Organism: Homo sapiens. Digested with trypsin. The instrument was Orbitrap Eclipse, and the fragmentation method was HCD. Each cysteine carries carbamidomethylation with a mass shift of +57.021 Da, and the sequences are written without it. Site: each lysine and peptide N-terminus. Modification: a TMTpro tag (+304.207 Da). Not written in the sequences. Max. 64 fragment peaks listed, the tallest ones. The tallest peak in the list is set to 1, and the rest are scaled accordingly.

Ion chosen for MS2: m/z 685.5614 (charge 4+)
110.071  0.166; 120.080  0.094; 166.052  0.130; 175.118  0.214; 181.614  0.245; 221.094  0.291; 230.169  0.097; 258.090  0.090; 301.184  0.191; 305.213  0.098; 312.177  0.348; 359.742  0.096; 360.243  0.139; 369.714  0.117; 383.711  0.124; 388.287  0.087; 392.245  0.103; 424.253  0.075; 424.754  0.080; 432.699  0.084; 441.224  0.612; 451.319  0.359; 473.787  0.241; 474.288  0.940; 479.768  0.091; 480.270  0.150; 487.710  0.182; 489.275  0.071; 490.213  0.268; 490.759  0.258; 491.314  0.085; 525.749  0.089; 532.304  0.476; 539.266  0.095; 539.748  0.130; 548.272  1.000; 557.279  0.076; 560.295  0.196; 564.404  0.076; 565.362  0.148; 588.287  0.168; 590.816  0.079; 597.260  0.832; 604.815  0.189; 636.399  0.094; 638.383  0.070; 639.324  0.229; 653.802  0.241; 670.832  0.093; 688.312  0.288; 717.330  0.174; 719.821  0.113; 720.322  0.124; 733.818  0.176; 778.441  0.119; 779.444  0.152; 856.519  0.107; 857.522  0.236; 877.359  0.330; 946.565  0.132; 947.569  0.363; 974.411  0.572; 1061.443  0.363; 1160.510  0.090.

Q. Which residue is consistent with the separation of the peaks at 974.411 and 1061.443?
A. Between the peaks lies a gap of 87.032, matching serine (S), for which the residue mass is 87.032.

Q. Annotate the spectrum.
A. imm(H) 110.071 | imm(F) 120.080 | y1 175.118 | PC internal 258.090 | intact tag 305.213 | y2 312.177 | b5-H3PO4 2+ 383.711 | b1 392.245 | b5 2+ 432.699 | y3 441.224 | y7 2+ 487.710 | b6 2+ 490.213 | b7-H3PO4 2+ 490.759 | b3-H3PO4 532.304 | b7 2+ 539.748 | b8-H3PO4 2+ 548.272 | y4 588.287 | b8 2+ 597.260 | b9-H3PO4 2+ 604.815 | b9 2+ 653.802 | y5 717.330 | b10 2+ 733.818 | y6 877.359 | y7 974.411 | y8 1061.443 | y9 1160.510

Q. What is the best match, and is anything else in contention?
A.
1) SAS[+79.9663]PHDVDLCLVSPCEFEHR - 0.98

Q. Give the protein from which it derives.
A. Microtubule-associated protein 1S (MAP1S, Q66K74), residues 729 to 748.

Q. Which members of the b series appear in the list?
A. b1, b5, b6, b7, b8, b9 and b10.

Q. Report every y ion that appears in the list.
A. y1, y2, y3, y4, y5, y6, y7, y8 and y9.